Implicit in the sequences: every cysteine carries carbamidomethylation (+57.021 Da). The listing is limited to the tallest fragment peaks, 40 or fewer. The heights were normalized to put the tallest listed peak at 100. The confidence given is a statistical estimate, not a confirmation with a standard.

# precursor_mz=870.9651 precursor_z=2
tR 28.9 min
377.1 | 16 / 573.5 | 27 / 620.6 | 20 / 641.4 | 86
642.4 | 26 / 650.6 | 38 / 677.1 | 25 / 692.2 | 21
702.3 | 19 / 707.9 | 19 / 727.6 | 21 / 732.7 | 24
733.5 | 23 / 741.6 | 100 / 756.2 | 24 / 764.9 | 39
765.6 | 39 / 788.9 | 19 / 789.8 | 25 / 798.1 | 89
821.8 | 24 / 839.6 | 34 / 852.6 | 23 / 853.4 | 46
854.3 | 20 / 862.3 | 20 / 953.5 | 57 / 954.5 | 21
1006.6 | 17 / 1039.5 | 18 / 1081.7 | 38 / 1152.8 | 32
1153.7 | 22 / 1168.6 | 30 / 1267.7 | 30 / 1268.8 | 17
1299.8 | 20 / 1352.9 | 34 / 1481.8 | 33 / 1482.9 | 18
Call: VLNDFAKNHEALEIK
Conf.: very high, 99%
Chemical formula: C78H125N21O24
Calculated monoisotopic mass: 1739.9206 Da
Precursor error: -2.9 ppm
Intensity explained: 62%
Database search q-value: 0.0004
Source protein: Large ribosomal subunit protein uL10 (rplJ, P42923)
Protein's organism: Bacillus subtilis
Order not shown by the fragments: none
Ions assigned:
377.1 | 16 (none) / 573.5 | 27 (y5) / 620.6 | 20 (b11^2+) / 641.4 | 86 (none)
642.4 | 26 (none) / 650.6 | 38 (y11^2+) / 677.1 | 25 (b12^2+) / 692.2 | 21 (none)
702.3 | 19 (none) / 707.9 | 19 (y12^2+) / 727.6 | 21 (none) / 732.7 | 24 (none)
733.5 | 23 (none) / 741.6 | 100 (b13^2+) / 756.2 | 24 (y13-H2O^2+) / 764.9 | 39 (y13^2+)
765.6 | 39 (none) / 788.9 | 19 (none) / 789.8 | 25 (none) / 798.1 | 89 (b14^2+)
821.8 | 24 (y14^2+) / 839.6 | 34 (y7) / 852.6 | 23 (none) / 853.4 | 46 (none)
854.3 | 20 (none) / 862.3 | 20 (prec-H2O^2+) / 953.5 | 57 (y8) / 954.5 | 21 (y8 isotope)
1006.6 | 17 (none) / 1039.5 | 18 (b9) / 1081.7 | 38 (y9) / 1152.8 | 32 (y10)
1153.7 | 22 (y10 isotope) / 1168.6 | 30 (b10) / 1267.7 | 30 (none) / 1268.8 | 17 (none)
1299.8 | 20 (y11) / 1352.9 | 34 (b12) / 1481.8 | 33 (b13) / 1482.9 | 18 (b13 isotope)

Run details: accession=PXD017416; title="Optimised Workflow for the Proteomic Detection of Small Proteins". The sample originates from Bacillus subtilis subsp. subtilis str. 168. Cells sonicated; optional small-protein enrichment on 8.5 nm pore styrene-divinylbenzene resin; TCEP/iodoacetamide; digestion with trypsin, Lys-C or Arg-C (RapiGest in main experiment); C18 tips; nanoLC C18 20 cm; top20 CID on Orbitrap Elite or top10 HCD on Q Exactive. The sample: strain: 168 trp+; material: cells (intracellular proteins); extract: Arg-C digest; method: LTQ Orbitrap Elite, CID. Protein digestion was performed with trypsin. The fragmentation method was CID. Fragment m/z values are accurate only to about 0.5.